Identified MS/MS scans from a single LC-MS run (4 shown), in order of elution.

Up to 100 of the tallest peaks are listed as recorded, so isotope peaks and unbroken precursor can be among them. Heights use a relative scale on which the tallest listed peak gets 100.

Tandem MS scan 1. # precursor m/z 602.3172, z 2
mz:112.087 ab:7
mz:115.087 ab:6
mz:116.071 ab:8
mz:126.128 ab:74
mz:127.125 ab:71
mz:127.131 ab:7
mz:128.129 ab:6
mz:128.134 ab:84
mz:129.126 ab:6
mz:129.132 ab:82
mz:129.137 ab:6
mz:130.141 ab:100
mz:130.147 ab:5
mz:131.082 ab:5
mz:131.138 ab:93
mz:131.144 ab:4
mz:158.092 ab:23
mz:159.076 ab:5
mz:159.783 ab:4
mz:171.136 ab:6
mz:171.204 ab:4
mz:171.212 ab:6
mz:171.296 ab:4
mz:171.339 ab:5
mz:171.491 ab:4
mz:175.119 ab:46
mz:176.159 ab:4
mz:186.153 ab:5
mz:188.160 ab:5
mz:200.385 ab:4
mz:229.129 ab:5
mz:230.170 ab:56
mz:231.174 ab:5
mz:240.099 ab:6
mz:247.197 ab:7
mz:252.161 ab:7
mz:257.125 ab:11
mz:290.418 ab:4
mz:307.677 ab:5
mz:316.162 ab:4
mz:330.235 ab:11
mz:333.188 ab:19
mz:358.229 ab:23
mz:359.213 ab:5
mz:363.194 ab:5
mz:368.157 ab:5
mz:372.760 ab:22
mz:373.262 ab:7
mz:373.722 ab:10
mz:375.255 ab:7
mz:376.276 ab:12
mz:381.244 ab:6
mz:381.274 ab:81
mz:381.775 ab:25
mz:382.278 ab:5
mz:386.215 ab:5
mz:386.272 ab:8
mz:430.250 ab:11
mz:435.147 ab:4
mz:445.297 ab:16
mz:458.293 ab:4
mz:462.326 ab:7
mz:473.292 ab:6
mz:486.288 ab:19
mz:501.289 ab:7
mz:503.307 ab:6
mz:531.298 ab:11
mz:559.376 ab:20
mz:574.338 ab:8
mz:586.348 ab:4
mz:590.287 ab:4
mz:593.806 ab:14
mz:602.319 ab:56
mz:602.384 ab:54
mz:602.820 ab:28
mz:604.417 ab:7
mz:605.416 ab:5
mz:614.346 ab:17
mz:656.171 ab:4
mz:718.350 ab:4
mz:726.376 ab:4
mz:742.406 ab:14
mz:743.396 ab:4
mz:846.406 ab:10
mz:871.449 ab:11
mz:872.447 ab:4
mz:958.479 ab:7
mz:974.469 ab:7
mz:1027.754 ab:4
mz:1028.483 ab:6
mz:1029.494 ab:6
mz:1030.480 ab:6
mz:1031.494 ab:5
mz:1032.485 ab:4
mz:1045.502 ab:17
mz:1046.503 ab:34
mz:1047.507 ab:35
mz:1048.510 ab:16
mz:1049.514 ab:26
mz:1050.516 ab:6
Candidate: [TMT6plex]-QQQQESAR
Confidence: firm
Modified residues: a TMT 6/10/11-plex tag on the N-terminus
Chemical formula: C45[13C]4H83N16[15N]O18
Error: -0.7 ppm
Bonds covered: 7 of 7
Protein match: Pre-mRNA-splicing regulator WTAP (WTAP, Q15007)
Position in protein: 64-71
Residues the ladder does not order: none
Peak identities:
175.119  y1
333.188  y3
590.287  y5
718.350  y6
846.406  y7
358.229  b1
486.288  b2
614.346  b3
742.406  b4
871.449  b5
958.479  b6
158.092  y1-NH3
229.129  y2-NH3
316.162  y3-NH3
330.235  a1
458.293  a2
586.348  a3
593.806  p-NH3^2
602.319  p^2
112.087  imm R-NH3
230.170  intact tag
126.128  tag reporter
127.125  tag reporter
127.131  tag reporter
128.129  tag reporter
128.134  tag reporter
129.126  tag reporter
129.132  tag reporter
129.137  tag reporter
130.141  tag reporter
130.147  tag reporter
131.138  tag reporter
131.144  tag reporter
231.174  intact tag 13C
602.820  p^2 13C
872.447  b5 13C

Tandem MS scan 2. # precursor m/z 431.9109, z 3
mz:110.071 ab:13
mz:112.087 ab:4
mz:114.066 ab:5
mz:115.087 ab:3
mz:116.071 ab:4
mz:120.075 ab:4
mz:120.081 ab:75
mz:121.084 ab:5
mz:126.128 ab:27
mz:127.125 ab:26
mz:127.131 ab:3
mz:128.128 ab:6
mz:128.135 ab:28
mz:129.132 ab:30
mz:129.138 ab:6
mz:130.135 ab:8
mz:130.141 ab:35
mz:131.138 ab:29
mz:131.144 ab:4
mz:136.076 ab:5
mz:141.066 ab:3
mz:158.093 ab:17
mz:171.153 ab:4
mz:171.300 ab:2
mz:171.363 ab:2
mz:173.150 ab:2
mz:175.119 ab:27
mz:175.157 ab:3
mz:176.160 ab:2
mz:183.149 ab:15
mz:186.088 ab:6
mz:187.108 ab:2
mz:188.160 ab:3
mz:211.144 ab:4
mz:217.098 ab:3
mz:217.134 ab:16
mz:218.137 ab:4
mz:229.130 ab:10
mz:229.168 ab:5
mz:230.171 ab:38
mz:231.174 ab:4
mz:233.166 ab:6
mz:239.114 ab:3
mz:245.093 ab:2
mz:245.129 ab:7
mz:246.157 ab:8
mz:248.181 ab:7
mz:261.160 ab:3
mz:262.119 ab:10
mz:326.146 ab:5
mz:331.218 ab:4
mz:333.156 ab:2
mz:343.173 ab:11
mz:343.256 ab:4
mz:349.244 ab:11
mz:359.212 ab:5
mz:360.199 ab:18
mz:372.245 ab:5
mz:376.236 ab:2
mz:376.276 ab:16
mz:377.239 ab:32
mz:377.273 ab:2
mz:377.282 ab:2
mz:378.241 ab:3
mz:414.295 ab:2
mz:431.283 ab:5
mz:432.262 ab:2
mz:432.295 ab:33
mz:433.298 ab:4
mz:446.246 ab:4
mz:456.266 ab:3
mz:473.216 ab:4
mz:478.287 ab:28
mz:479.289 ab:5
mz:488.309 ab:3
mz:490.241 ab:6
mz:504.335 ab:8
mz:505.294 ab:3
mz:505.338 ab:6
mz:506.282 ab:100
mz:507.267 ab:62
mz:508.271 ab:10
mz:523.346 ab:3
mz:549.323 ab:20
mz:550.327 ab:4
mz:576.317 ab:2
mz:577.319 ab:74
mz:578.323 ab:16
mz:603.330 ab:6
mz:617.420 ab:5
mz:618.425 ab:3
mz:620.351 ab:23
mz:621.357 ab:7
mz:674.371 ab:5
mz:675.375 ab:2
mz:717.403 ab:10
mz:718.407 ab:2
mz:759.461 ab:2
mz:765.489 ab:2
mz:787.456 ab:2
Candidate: [TMT6plex]-FEAPLFNAR
Confidence: firm
Modified residues: a TMT 6/10/11-plex tag on the N-terminus
Chemical formula: C58[13C]4H93N14[15N]O15
Error: +2.2 ppm
Bonds covered: 8 of 8
Protein match: NADH-ubiquinone oxidoreductase 75 kDa subunit, mitochondrial (NDUFS1, P28331)
Position in protein: 409-417
Residues the ladder does not order: none
Peak identities:
175.119  y1
246.157  y2
360.199  y3
507.267  y4
620.351  y5
717.403  y6
377.239  b1
506.282  b2
577.319  b3
674.371  b4
787.456  b5
158.093  y1-NH3
229.130  y2-NH3
343.173  y3-NH3
490.241  y4-NH3
603.330  y5-NH3
349.244  a1
478.287  a2
549.323  a3
759.461  a5
183.149  internal PL-CO
186.088  internal NA
211.144  internal PL
233.166  internal LF-CO
261.160  internal LF
262.119  internal FN
333.156  internal FNA
112.087  imm R-NH3
120.081  imm F
230.171  intact tag
126.128  tag reporter
127.125  tag reporter
127.131  tag reporter
128.128  tag reporter
128.135  tag reporter
129.132  tag reporter
129.138  tag reporter
130.135  tag reporter
130.141  tag reporter
131.138  tag reporter
131.144  tag reporter
121.084  imm F 13C
231.174  intact tag 13C
378.241  b1 13C
479.289  a2 13C
508.271  y4 13C
550.327  a3 13C
578.323  b3 13C
621.357  y5 13C
675.375  b4 13C
718.407  y6 13C

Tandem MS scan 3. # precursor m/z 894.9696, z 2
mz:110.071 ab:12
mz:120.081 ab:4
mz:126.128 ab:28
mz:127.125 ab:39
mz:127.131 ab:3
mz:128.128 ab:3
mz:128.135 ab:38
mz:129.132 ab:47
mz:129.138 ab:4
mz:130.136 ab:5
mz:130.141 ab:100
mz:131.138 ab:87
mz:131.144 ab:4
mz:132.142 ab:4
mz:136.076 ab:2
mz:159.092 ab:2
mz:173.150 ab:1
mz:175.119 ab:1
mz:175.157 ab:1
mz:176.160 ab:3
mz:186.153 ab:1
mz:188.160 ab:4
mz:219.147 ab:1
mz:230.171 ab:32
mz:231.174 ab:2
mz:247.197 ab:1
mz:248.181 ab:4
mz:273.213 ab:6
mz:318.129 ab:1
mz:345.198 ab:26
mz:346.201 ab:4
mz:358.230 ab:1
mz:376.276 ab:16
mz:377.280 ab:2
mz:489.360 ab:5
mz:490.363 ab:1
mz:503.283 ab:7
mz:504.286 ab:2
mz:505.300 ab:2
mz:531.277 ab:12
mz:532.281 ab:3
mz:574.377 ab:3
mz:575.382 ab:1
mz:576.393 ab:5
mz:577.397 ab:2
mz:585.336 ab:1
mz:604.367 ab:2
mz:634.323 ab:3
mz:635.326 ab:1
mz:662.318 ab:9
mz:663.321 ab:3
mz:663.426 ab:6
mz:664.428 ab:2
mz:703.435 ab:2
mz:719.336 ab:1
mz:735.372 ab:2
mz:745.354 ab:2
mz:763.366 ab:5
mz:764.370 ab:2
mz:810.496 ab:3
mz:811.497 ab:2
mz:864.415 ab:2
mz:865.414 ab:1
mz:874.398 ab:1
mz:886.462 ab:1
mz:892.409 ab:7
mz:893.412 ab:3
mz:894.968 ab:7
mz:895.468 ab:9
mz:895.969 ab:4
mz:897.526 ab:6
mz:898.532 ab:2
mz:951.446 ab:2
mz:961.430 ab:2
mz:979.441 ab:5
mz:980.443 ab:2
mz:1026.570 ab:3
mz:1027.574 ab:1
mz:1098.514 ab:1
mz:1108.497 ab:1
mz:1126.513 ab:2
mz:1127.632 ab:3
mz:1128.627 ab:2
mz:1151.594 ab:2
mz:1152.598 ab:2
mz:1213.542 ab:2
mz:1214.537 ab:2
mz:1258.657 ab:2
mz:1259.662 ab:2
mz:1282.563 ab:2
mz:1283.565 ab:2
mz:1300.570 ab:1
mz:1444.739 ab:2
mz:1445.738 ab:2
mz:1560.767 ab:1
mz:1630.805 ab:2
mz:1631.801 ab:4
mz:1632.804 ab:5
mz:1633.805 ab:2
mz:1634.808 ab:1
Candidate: [+229.1629]-DNSTAC[+71.0371]SHPVTK[+229.1629]
Confidence: good
Protein match: Zinc finger CCCH domain-containing protein 7A (ZC3H7A, Q8IWR0)
Position in protein: 589-600
Peak identities:
376.276  y1
576.393  y3
810.496  y5
897.526  y6
1444.739  y11
345.198  b1
892.409  b6
979.441  b7
1213.542  b9
874.398  b6-H2O
961.430  b7-H2O
864.415  a6
951.446  a7
886.462  p-NH3^2
894.968  p^2
110.071  imm H
230.171  intact tag
126.128  tag reporter
127.125  tag reporter
127.131  tag reporter
128.128  tag reporter
128.135  tag reporter
129.132  tag reporter
129.138  tag reporter
130.136  tag reporter
130.141  tag reporter
131.138  tag reporter
131.144  tag reporter
132.142  tag reporter 13C
231.174  intact tag 13C
346.201  b1 13C
377.280  y1 13C
577.397  y3 13C
811.497  y5 13C
865.414  a6 13C
893.412  b6 13C
895.468  p^2 13C
895.969  p^2 13C2
898.532  y6 13C
980.443  b7 13C
1214.537  b9 13C
1445.738  y11 13C

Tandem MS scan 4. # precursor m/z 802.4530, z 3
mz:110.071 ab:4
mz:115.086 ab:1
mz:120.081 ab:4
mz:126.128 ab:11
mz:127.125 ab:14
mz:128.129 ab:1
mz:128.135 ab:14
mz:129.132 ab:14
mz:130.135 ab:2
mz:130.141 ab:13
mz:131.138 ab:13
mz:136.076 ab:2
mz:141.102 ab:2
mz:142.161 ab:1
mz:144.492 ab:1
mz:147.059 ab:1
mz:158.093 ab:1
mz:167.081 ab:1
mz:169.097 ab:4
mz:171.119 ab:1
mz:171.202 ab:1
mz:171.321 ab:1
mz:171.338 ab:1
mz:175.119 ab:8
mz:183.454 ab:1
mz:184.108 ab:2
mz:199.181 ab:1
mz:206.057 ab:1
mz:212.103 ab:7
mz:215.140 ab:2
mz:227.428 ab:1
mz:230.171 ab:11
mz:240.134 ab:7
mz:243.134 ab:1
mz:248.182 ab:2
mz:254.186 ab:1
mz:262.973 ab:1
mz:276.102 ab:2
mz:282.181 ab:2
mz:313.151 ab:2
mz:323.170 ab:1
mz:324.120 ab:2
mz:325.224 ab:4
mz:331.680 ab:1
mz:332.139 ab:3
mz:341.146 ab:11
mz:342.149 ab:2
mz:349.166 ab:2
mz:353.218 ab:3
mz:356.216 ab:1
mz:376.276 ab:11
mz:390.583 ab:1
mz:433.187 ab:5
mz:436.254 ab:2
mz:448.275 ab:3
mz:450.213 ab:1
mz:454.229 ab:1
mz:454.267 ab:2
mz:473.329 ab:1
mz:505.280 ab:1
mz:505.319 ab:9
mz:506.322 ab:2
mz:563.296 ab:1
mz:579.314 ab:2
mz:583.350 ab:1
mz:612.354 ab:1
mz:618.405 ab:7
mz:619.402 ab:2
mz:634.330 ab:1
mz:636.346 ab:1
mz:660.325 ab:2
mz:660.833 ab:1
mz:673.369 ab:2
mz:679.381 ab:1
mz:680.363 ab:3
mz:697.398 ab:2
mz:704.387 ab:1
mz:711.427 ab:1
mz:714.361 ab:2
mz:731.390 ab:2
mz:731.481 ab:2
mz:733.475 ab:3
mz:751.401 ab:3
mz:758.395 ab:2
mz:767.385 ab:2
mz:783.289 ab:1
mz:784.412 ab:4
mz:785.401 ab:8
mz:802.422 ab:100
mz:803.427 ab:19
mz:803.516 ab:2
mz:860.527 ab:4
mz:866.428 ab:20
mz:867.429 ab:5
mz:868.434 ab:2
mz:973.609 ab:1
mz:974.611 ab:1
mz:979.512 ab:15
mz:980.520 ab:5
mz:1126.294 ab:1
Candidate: [TMT6plex]-AFMTADLPNELIELLEK[TMT6plex]
Confidence: firm
Modified residues: a TMT 6/10/11-plex tag on the N-terminus and a TMT 6/10/11-plex tag on K17
Chemical formula: C104[13C]8H183N21[15N]2O32S
Error: +1.8 ppm
Bonds covered: 12 of 16
Residues the ladder does not order: A1-F2, P8-L11
Peak identities:
376.276  y1
505.319  y2
618.405  y3
731.481  y4
860.527  y5
973.609  y6
448.275  b2
579.314  b3
680.363  b4
751.401  b5
866.428  b6
979.512  b7
341.146  internal PNE
356.216  internal ELI
454.229  internal LPNE
120.081  imm F
230.171  intact tag
126.128  tag reporter
127.125  tag reporter
128.129  tag reporter
128.135  tag reporter
129.132  tag reporter
130.135  tag reporter
130.141  tag reporter
131.138  tag reporter
342.149  internal PNE 13C
506.322  y2 13C
619.402  y3 13C
867.429  b6 13C
868.434  b6 13C2
974.611  y6 13C
980.520  b7 13C

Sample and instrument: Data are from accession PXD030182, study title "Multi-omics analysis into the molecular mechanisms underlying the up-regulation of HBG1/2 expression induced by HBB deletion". The specimen is from Homo sapiens. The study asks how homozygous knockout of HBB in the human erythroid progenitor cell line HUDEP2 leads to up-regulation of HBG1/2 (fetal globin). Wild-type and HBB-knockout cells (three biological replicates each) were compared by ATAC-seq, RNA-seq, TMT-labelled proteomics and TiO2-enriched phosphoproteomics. Sample details: strain: HUDEP2; material: cells; mixed conditions: wild type and HBB knockout. Protease used: trypsin. The instrument was LTQ Orbitrap, and the fragmentation method was HCD.